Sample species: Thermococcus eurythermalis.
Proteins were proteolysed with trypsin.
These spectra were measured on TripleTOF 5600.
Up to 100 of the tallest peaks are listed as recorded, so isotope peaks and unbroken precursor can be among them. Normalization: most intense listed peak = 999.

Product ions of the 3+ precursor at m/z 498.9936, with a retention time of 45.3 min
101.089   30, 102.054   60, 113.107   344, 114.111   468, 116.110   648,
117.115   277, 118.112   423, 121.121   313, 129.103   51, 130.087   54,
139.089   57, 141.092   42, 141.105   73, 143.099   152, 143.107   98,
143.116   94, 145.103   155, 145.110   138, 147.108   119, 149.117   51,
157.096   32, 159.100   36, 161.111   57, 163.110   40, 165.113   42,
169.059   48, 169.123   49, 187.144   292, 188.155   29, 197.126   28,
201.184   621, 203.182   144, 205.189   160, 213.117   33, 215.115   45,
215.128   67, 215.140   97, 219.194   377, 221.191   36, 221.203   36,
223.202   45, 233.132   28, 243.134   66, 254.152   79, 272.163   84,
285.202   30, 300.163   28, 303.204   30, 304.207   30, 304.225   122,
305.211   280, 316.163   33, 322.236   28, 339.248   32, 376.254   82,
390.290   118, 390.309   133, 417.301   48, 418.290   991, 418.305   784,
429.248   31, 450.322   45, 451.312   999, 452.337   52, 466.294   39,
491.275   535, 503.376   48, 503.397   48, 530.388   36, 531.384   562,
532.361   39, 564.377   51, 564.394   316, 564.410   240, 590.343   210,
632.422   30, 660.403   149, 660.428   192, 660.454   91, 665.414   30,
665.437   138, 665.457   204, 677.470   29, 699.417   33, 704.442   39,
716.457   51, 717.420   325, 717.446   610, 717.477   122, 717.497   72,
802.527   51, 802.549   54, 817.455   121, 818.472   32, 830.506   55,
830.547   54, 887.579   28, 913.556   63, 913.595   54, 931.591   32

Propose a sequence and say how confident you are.
#1 (itraq8)-LLEGITLK(itraq8) (prob. 99%)

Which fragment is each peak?
* 451.312 = y1
* 418.290 = b1
* 116.110 = reporter ion
* 717.446 = b4
* 531.384 = b2
* 114.111 = reporter ion
* 118.112 = reporter ion
* 113.107 = reporter ion
* 121.121 = reporter ion
* 305.211 = cleaved tag
* 117.115 = reporter ion
* 564.410 = y2
* 665.457 = y3
* 660.428 = b3
* 390.309 = a1
* 272.163 = int. GIT
* 254.152 = int. GIT-H2O
* 913.556 = b6-H2O
* 102.054 = imm. E
* 802.549 = a5
* 830.547 = b5
* 503.376 = a2
* 699.417 = b4-H2O
* 931.591 = b6
* 632.422 = a3
* 300.163 = int. LEG

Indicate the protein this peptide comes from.
Carbon monoxide dehydrogenase (TEU_06080, A0A097QTX6), residues 126 to 133.

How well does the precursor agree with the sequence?
That is an error of -3.5 ppm, since the calculated m/z is 498.9954.

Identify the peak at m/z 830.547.
m/z 830.547 is assigned as b5, that is, the first 5 residues (LLEGI), charge 1+.

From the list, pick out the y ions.
y1, y2 and y3.